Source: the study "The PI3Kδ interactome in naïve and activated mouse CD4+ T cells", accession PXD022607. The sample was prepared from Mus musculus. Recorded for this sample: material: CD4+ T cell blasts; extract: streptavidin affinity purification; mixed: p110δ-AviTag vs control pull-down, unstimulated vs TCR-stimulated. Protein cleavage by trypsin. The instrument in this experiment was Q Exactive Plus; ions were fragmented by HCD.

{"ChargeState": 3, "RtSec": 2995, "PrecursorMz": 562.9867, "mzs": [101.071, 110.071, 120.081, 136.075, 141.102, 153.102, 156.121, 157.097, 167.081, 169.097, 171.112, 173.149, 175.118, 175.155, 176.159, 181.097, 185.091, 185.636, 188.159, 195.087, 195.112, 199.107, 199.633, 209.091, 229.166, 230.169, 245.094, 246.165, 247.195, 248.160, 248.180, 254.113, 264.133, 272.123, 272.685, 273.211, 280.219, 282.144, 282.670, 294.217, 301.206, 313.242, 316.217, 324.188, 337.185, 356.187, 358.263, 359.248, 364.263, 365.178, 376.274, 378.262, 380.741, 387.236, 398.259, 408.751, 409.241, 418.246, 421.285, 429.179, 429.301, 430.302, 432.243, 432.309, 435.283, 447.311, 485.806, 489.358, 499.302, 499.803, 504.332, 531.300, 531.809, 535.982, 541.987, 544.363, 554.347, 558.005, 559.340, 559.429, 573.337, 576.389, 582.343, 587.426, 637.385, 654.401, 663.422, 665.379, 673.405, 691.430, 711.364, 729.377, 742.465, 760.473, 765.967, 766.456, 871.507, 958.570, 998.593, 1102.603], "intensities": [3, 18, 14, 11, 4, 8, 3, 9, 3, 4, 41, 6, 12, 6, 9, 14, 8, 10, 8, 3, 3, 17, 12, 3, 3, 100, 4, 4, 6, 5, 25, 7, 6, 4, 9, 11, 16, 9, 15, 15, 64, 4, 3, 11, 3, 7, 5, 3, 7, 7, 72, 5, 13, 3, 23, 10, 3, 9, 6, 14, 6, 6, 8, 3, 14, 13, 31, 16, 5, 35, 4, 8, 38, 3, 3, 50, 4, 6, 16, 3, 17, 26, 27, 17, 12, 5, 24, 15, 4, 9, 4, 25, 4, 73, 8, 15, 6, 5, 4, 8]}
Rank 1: [TMT6plex]-APPSM[Oxidation]PTPSSLK[TMT6plex] 0.99
Mass error: -2.7 ppm; Matched intensity: 42%; Cleavages seen: 9 of 11; Organism: Mus musculus; Precursor neutral mass: 1685.938 Da
Annotated peaks:
m/z 230.169: cleaved tag
m/z 254.113: internal-PSS-H2O
m/z 264.133: internal-PPS-H2O
m/z 272.123: internal-PSS
m/z 273.211: a1
m/z 282.144: internal-PPS
m/z 301.206: b1
m/z 358.263: y1-H2O
m/z 359.248: y1-NH3
m/z 376.274: y1
m/z 380.741: y5++
m/z 398.259: b2
m/z 429.179: internal-PPSM[Oxidation]
m/z 489.358: y2
m/z 554.347: a4
m/z 576.389: y3
m/z 582.343: b4
m/z 663.422: y4
m/z 665.379: b5-CH4SO
m/z 711.364: b5-H2O
m/z 729.377: b5
m/z 742.465: y5-H2O
m/z 760.473: y5
m/z 958.570: y7